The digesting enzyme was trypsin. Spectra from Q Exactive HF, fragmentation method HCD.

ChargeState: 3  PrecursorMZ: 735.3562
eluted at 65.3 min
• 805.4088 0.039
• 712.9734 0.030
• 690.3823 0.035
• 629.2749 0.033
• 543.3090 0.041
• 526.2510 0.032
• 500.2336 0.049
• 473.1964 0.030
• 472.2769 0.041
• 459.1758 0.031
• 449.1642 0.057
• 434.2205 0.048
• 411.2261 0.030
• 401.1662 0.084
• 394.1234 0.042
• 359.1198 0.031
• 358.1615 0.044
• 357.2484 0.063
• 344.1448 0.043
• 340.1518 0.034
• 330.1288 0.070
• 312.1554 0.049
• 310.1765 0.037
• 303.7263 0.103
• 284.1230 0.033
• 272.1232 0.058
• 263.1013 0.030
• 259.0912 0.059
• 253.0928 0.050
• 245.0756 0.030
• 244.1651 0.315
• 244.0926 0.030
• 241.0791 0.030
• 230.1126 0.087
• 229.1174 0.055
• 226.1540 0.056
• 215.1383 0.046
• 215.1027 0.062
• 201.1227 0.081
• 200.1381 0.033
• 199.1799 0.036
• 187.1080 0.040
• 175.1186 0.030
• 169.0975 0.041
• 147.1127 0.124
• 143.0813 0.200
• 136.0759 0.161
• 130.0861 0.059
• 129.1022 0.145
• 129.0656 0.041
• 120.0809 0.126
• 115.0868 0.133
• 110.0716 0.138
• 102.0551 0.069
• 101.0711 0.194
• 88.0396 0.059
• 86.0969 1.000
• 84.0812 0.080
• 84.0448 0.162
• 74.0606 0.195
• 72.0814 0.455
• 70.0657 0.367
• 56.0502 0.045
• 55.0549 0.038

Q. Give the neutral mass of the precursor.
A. By the relation M = (m/z − 1.00728) × 3, M is 2203.047 Da.

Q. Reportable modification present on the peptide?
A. No, nothing to report.

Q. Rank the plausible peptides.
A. AAEEVEDVDLTQVDFADLPK (confident)

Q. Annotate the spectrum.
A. y1 (147.1127), y1^2+ (74.0606), y2 (244.1651), y3 (357.2484), y4 (472.2769), y5 (543.3090), y6 (690.3823), y7 (805.4088), b2 (143.0813), b3 (272.1232), b4 (401.1662), b5 (500.2336), b6 (629.2749), y1-H2O (129.1022), y1-NH3 (130.0861), y2-H2O (226.1540), a2 (115.0868), internal-DV-CO (187.1080), internal-EV-CO (201.1227), internal-DV (215.1027), internal-LT (215.1383), internal-EV (229.1174), internal-TQ (230.1126), internal-ED (245.0756), internal-EE (259.0912), internal-DF (263.1013), internal-AEE (330.1288), internal-EEV-H2O (340.1518), internal-VED (344.1448), internal-EEV (358.1615), internal-DFAD (449.1642), immonium P (70.0657), immonium V (72.0814), immonium E-H2O (84.0448), immonium K-NH3 (84.0812), immonium L/I (86.0969), immonium D (88.0396), immonium Q (101.0711), immonium E (102.0551), immonium F (120.0809)

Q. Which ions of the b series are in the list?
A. b2, b3, b4, b5 and b6.

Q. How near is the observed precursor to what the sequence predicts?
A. Using the theoretical m/z of 735.3584, one obtains an error of -2.9 ppm.